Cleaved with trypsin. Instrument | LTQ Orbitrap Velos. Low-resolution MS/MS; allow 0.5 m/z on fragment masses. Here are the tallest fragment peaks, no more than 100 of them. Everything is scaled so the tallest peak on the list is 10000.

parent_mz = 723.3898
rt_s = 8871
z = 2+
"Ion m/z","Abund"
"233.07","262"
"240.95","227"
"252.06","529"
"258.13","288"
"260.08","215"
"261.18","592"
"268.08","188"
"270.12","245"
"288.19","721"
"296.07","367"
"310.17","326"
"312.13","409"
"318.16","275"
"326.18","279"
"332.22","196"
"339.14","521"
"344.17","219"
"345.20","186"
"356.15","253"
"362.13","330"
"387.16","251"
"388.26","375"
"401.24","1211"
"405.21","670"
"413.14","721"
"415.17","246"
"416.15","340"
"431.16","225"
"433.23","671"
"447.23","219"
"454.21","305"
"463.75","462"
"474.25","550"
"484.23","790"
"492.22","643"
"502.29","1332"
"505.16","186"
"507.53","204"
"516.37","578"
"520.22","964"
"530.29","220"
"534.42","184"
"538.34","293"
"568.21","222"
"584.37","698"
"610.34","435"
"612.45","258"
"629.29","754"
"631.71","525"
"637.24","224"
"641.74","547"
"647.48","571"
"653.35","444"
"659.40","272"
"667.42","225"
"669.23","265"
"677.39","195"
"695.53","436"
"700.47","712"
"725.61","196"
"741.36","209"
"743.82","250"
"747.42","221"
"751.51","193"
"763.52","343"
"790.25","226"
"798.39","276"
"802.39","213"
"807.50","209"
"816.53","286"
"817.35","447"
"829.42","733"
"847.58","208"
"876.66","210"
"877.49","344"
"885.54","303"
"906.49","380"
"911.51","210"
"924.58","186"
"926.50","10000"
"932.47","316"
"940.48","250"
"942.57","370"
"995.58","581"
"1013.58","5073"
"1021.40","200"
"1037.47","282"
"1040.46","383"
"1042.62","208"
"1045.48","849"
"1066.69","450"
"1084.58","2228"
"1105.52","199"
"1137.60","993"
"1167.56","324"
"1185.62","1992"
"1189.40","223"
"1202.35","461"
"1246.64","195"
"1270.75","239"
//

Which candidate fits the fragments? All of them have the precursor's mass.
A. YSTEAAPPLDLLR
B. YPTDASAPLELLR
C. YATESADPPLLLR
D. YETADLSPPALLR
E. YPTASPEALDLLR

Option E: YPTASPEALDLLR.

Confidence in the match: 0.99
Peak annotations:
* 926.50 = y8
* 1013.58 = y9
* 1084.58 = y10
* 1185.62 = y11
* 502.29 = b5-H2O
* 401.24 = y3
* 520.22 = b5
* 1045.48 = b10
* 629.29 = y5
* 829.42 = y7
* 288.19 = y2
* 700.47 = y6
* 433.23 = b4
* 405.21 = a4
* 492.22 = a5
* 261.18 = b2
* 995.58 = y9-H2O
* 516.37 = y4
* 817.35 = b8
* 362.13 = b3
* 233.07 = a2
* 415.17 = b4-H2O
* 344.17 = b3-H2O